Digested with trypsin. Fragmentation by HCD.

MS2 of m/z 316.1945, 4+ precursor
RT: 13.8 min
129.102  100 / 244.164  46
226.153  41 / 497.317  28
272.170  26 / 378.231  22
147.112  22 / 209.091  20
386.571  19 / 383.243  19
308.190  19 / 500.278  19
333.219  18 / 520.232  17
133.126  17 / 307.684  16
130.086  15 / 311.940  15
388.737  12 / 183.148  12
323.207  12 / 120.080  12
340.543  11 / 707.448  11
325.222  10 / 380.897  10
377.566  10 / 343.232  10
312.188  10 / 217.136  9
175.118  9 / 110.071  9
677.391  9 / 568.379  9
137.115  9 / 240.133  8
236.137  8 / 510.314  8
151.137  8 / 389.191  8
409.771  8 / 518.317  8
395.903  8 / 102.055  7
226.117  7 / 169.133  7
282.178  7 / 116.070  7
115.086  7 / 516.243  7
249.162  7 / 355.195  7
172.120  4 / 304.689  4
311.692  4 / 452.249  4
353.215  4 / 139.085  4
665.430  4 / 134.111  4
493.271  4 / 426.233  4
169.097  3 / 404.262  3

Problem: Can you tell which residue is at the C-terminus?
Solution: Lysine, written K.

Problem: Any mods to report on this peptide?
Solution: No modification to report.

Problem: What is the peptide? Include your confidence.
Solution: NKPKEPPKVPK [99%]

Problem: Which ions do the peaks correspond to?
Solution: imm E 102.06, y1-H2O 129.10, y1-NH3 130.09, y1 147.11, y3++ 172.12, b2-NH3 226.12, y2-H2O 226.15, y2 244.16, y8+++ 308.19, precursor-H2O++++ 311.69, precursor-NH3++++ 311.94, precursor-NH3++++ isotope 312.19, int. PPK 323.21, y3-H2O 325.22, y6++ 333.22, y9+++ 340.54, y3 343.23, int. PKE 355.20, y10+++ 383.24, y7-H2O++ 388.74, int. PKEP 452.25, y9++ 510.31, y5 568.38, y6 665.43, int. PKEPPK 677.39

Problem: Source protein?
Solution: WD repeat-containing protein 36 (WDR36, Q8NI36), residues 719 to 729.

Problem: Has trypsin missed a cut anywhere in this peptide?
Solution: 2; cleavage was missed after K4 and K8.

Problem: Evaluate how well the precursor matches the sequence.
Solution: The calculated m/z comes out at 316.1961, for an error of -5.1 ppm.

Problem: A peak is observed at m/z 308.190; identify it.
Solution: The ion at m/z 308.190 is y8+++, corresponding to the last 8 residues (KEPPKVPK), charge 3+.